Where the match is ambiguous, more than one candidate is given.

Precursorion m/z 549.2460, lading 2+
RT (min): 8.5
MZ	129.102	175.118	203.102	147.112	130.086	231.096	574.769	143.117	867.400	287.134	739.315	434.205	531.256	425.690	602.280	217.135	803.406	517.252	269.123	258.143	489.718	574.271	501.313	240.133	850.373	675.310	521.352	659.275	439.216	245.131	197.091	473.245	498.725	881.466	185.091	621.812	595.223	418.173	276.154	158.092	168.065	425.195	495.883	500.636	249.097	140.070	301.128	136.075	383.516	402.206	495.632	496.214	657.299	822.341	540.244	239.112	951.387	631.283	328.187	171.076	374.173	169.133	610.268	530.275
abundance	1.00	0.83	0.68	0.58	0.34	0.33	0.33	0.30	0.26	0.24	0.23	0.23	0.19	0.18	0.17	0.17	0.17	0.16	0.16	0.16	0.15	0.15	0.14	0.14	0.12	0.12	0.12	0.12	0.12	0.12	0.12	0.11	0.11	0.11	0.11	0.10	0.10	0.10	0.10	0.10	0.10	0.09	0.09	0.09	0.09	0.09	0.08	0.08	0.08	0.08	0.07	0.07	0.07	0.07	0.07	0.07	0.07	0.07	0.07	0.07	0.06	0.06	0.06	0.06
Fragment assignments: {"147.112": "y(1)", "276.154": "y(2)", "439.216": "y(3)", "602.280": "y(4)", "867.400": "y(6)", "434.205": "y(6)++", "498.725": "y(7)++", "231.096": "b(2)", "496.214": "b(4)", "659.275": "b(5)", "822.341": "b(6)", "951.387": "b(7)", "129.102": "y(1)-H2O", "130.086": "y(1)-NH3", "258.143": "y(2)-H2O", "850.373": "y(6)-NH3", "425.195": "y(6)-H2O++", "425.690": "y(6)-NH3++", "489.718": "y(7)-H2O++", "203.102": "a(2)", "631.283": "a(5)", "540.244": "precursor-H2O++", "136.075": "imm Y"}
Putative IDs:
1. TQ[+0.9840]QHYYEK, confident, 99%
Molecular formula: C49H68N12O17; Monoisotopic mass: 1096.4825 Da; Matched intensity: 48%; Precursor neutral mass: 1096.477 Da

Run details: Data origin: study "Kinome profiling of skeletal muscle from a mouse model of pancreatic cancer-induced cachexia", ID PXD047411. Taxonomy: Mus musculus. Sample conditions: strain: C57BL/6J; material: quadriceps muscle; extract: multiplexed kinase inhibitor bead enrichment. Enzyme used for proteolysis: trypsin. These are HCD spectra acquired on Q Exactive HF.